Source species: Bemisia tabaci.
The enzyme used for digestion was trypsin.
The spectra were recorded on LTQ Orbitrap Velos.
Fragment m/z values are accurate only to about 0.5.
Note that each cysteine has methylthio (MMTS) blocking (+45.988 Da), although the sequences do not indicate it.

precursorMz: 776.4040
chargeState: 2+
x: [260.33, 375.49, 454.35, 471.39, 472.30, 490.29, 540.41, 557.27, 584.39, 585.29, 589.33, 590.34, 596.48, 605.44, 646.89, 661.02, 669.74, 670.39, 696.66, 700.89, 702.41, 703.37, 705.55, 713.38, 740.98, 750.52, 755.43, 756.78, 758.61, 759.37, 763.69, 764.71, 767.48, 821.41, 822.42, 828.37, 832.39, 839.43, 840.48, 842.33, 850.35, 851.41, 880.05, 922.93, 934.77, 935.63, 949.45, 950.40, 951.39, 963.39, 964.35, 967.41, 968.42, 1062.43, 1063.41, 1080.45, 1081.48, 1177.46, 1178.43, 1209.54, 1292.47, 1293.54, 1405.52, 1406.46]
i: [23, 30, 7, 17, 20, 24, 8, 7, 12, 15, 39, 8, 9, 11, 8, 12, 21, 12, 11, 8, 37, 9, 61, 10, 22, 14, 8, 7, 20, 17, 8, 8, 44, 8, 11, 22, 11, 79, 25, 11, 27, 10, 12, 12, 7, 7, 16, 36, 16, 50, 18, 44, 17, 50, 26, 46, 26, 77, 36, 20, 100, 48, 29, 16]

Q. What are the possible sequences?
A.
1. AAAEEIQHIVDDLK | 0.99

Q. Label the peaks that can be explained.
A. y2 at 260.33, b5-18 at 454.35, b5 or y4-18 at 472.30, y4 at 490.29, a6 at 557.27, b6 at 585.29, y5 at 589.33, y5 iso1 at 590.34, y10^2 at 605.44, b12^2 at 646.89, y11^2 at 669.74, y6 at 702.41, y6 iso1 at 703.37, y12^2 at 705.55, b7 at 713.38, y13^2 at 740.98, p-18^2 at 767.48, y7-18 at 821.41, y7-17 or a8 at 822.42, b8-18 at 832.39, y7 at 839.43, y7 iso1 at 840.48, b8 at 850.35, b8 iso1 at 851.41, y8-18 at 949.45, b9 at 963.39, b9 iso1 at 964.35, y8 at 967.41, y8 iso1 at 968.42, b10 at 1062.43, b10 iso1 at 1063.41, y9 at 1080.45, y9 iso1 at 1081.48, b11 at 1177.46, b11 iso1 at 1178.43, y10 at 1209.54, b12 at 1292.47, b12 iso1 at 1293.54, b13 at 1405.52, b13 iso1 at 1406.46

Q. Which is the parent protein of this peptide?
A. K Homology domain-containing protein (BEMITA_LOCUS978, A0A9P0EW62), residues 1072 to 1085.

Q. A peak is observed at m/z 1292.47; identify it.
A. m/z: 1292.47 | Ion: b12 | Description: the first 12 residues (AAAEEIQHIVDD), charge 1+

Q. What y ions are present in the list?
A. y2, y4, y5, y6, y7, y8, y9, y10, y11, y12 and y13.